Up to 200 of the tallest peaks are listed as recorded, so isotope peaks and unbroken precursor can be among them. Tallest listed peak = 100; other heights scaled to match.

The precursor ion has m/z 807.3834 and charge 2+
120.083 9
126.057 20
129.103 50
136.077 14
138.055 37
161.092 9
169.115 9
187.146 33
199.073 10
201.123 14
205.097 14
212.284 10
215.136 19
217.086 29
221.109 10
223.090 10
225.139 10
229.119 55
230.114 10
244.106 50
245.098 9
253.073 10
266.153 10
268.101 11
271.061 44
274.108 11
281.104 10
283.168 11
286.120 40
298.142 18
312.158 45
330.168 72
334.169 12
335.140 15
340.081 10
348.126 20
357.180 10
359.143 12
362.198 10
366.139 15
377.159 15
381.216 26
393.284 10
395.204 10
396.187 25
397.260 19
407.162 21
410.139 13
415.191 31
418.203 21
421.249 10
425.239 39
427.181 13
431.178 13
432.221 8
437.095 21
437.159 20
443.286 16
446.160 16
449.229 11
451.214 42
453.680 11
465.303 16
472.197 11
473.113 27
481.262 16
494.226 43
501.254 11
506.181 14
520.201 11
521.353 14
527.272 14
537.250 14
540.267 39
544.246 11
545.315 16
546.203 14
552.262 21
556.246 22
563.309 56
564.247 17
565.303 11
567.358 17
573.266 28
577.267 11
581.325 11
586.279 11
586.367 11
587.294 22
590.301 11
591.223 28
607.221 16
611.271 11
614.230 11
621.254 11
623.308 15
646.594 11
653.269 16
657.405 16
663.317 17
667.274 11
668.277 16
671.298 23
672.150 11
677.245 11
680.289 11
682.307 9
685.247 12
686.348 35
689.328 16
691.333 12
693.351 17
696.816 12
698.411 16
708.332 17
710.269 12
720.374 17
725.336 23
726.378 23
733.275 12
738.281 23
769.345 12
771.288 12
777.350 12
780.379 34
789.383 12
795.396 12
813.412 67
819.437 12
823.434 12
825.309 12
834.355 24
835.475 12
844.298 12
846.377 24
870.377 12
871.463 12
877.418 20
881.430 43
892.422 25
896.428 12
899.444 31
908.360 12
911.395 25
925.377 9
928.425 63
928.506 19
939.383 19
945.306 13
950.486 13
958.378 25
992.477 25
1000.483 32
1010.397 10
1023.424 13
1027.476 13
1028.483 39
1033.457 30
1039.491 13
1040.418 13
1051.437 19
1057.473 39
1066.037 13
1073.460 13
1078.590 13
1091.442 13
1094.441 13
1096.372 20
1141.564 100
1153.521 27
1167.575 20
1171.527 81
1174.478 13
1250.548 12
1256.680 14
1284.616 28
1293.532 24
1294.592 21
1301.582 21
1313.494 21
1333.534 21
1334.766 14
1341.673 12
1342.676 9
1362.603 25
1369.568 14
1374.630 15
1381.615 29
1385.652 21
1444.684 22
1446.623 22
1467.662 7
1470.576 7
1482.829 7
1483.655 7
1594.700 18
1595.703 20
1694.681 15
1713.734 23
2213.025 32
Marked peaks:
| m/z | ion |
|---|---|
| 563.309 | y5 |
| 726.378 | y6 +Y |
| 813.412 | y7 +S |
| 928.425 | y8 +D |
| 1057.473 | y9 +E |
| 1171.527 | y10 +N |
| 1284.616 | y11 +L |
| 1385.652 | y12 +T |
| 229.119 | b2 +LD |
| 330.168 | b3 +T |
| 686.348 | b6 +LNE |
| 1051.437 | b9 +DSY |
| 1294.592 | b11 +KD |
| 1381.615 | b12 +S |
| 215.136 | y2-H2O |
| 795.396 | y7-H2O |
| 911.395 | y8-NH3 |
| 1153.521 | y10-H2O |
| 577.267 | y10-H2O++ |
| 1483.655 | y13-NH3 |
| 312.158 | b3-H2O |
| 425.239 | b4-H2O |
| 540.267 | b5-NH3 |
| 870.377 | b8-H2O |
| 1033.457 | b9-H2O |
| 682.307 | b12-H2O++ |
| 201.123 | a2 |
| 357.180 | internal LNE |
| 494.226 | internal DSYK |
| 136.077 | imm Y |
Proposed peptide: LDTLNEDSYKDSTL (confidence 99%)
Modifications: none; Formula: C68H108N16O29; Theoretical neutral mass: 1612.7468 Da; Precursor error: +3.4 ppm; Cleavages seen: 10 of 13; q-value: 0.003; Neutral mass: 1612.752 Da; Order not shown by the fragments: L1-D2, K10-D11, T13-L14

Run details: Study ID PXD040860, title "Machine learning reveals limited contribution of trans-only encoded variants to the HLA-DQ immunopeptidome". Organism of origin: Homo sapiens. Recorded for this sample: run type: fraction series; material: HLA-homozygous B lymphoblastoid cells; medium: RPMI with 15% fetal bovine serum and sodium pyruvate; extract: HLA-DQ-bound peptides (SPVL3 antibody affinity eluate); fraction: RP-HPLC fraction 20. The peptides were measured without protease digestion. Analysis was carried out on TripleTOF 5600.